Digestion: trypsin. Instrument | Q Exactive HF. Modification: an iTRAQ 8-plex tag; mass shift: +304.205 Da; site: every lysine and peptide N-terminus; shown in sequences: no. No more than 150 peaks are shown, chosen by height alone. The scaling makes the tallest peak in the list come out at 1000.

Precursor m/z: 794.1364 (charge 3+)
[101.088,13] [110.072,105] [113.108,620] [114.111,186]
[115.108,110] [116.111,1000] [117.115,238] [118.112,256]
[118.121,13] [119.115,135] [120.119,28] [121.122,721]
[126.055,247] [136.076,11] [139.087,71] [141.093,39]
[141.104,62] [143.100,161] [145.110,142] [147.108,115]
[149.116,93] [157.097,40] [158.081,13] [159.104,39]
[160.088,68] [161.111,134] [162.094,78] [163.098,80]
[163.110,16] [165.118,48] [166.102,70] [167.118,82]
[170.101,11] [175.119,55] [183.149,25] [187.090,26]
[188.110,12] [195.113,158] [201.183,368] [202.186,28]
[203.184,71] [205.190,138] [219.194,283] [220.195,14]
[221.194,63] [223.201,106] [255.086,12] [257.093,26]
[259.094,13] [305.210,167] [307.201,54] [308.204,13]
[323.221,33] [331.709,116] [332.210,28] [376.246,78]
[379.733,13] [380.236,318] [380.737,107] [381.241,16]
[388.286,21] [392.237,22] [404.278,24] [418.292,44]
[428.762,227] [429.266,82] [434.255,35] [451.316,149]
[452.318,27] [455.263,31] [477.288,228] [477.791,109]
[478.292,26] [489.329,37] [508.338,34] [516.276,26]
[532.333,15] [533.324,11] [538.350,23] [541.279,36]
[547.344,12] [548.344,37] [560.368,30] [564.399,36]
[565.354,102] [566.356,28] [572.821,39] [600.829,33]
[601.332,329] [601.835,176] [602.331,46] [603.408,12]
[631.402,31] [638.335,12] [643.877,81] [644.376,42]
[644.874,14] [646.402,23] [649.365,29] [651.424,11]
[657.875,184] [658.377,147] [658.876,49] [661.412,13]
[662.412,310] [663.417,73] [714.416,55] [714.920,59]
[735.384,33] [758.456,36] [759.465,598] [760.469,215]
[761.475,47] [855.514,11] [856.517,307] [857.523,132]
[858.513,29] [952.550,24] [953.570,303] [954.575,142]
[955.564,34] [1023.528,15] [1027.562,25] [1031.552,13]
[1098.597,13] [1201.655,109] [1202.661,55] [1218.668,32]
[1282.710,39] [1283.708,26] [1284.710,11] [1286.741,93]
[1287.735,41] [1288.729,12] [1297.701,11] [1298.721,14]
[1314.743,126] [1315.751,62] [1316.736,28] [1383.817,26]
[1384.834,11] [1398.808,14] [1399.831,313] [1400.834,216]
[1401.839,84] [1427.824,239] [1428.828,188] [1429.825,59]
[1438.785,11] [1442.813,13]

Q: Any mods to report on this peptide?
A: None.

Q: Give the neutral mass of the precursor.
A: Taking the proton mass 1.00728 off the m/z and then multiplying by 3 gives 2379.387 Da.

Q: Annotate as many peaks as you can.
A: {"451.316": "y1", "508.338": "y2", "565.354": "y3", "662.412": "y4", "331.709": "y4^2", "759.465": "y5", "380.236": "y5^2", "856.517": "y6", "428.762": "y6^2", "953.570": "y7", "477.288": "y7^2", "548.344": "b2", "1031.552": "b8", "516.276": "b8^2", "572.821": "b9^2", "1201.655": "b10", "601.332": "b10^2", "1314.743": "b11", "657.875": "b11^2", "1427.824": "b12", "714.416": "b12^2", "1297.701": "b11-NH3", "649.365": "b11-NH3^2", "1286.741": "a11", "1399.831": "a12", "167.118": "internal PP-CO", "195.113": "internal PP", "305.210": "tag ion", "113.108": "tag reporter", "114.111": "tag reporter", "115.108": "tag reporter", "116.111": "tag reporter", "117.115": "tag reporter", "118.112": "tag reporter", "118.121": "tag reporter", "119.115": "tag reporter", "120.119": "tag reporter", "121.122": "tag reporter", "332.210": "y4^2+i", "380.737": "y5^2+i", "381.241": "y5^2+2i", "429.266": "y6^2+i", "452.318": "y1+i", "477.791": "y7^2+i", "478.292": "y7^2+2i", "566.356": "y3+i", "601.835": "b10^2+i", "602.331": "b10^2+2i", "658.377": "b11^2+i", "658.876": "b11^2+2i", "663.417": "y4+i", "714.920": "b12^2+i", "760.469": "y5+i", "761.475": "y5+2i", "857.523": "y6+i", "954.575": "y7+i", "1202.661": "b10+i", "1287.735": "a11+i", "1288.729": "a11+2i", "1315.751": "b11+i", "1400.834": "a12+i", "1401.839": "a12+2i", "1428.828": "b12+i", "1429.825": "b12+2i"}

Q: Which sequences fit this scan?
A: SRPQGSGGLGLLPPPPGGK
How sure: 99%

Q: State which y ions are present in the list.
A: y1, y2, y3, y4, y5, y6 and y7.

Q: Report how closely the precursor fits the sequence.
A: The calculated m/z is 794.1355, so the error is +1.1 ppm.